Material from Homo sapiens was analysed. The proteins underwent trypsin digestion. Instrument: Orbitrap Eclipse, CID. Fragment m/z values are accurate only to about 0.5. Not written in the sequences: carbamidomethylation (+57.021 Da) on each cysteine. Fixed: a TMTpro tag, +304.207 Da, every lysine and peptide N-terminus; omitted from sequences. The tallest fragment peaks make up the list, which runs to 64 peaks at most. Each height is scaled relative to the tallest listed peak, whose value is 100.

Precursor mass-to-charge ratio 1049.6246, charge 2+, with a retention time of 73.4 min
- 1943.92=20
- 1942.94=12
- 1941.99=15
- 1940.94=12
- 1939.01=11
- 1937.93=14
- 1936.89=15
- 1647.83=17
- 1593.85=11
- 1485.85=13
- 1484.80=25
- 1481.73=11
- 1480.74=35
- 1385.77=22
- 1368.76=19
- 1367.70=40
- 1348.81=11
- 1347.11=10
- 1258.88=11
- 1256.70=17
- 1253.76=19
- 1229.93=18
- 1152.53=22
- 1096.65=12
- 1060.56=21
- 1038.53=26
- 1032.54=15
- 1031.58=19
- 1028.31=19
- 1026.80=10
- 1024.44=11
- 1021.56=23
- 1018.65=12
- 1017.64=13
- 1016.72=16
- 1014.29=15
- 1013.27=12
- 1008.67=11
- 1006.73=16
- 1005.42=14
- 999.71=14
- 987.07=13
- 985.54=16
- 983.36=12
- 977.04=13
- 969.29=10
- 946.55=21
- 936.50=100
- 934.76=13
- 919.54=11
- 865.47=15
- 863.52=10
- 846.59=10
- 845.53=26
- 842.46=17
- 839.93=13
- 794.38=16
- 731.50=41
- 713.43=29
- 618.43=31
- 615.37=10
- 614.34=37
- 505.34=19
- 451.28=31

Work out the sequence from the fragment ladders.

Charge 2+ and m/z 1049.6246 put the neutral mass of the precursor at 2097.235 Da.

Starting from water plus a proton (19.018), the y series reads from the C-terminus:
y1 451.28: +432.26 = K(+304.21)
y2 614.34: +163.06 = Y
y4 842.46: +228.12 = maybe D + L/I, or E + V, or M + P, or N + N; order not shown
y6 1038.53: +196.07 = maybe P + V; order not shown
y7 1152.53: +114.00 = N
y8 1253.76: +101.23 = T
y9 1367.70: +113.94 = N
y10 1480.74: +113.04 = L/I
y11 1593.85: +113.11 = L/I
Remainder from the last y ion to MH+: 504.39 = maybe A + E, or L/I + S, or T + V, after taking off the terminal +304.21; order not shown

b-ion series, N-terminus onward, starting at 1.007 (a proton):
b2 505.34: +504.33 = maybe A + E, or L/I + S, or T + V, after taking off the terminal +304.21; order not shown
b3 618.43: +113.09 = L/I
b4 731.50: +113.07 = L/I
b5 845.53: +114.03 = N
b6 946.55: +101.02 = T
b7 1060.56: +114.01 = N
b9 1256.70: +196.14 = maybe P + V; order not shown
b10 1385.77: +129.07 = E
b11 1484.80: +99.03 = V
b12 1647.83: +163.03 = Y
MH+ minus water minus the last b ion: 432.40 = K(+304.21)

What the steps support is (504.33 Da)LLNTN(196.14 Da)EVYK; they leave the rest open. Any L could be I.

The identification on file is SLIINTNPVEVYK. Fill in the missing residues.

- [TMTpro]-SL: calculated 504.323, observed 504.33
- PV: calculated 196.121, observed 196.14
The peptide's calculated mass is 2097.233 Da.

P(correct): 0.99
Peaks accounted for:
y1	451.28
b2	505.34
y2	614.34
y2+i	615.37
b3	618.43
y3 or b4-18	713.43
b4	731.50
y4	842.46
b5	845.53
b5+i	846.59
b6	946.55
y6-17	1021.56
y6	1038.53
b7	1060.56
y7	1152.53
y8	1253.76
b9	1256.70
y9	1367.70
b10	1385.77
y10	1480.74
y10+i	1481.73
b11	1484.80
b11+i	1485.85
y11	1593.85
b12	1647.83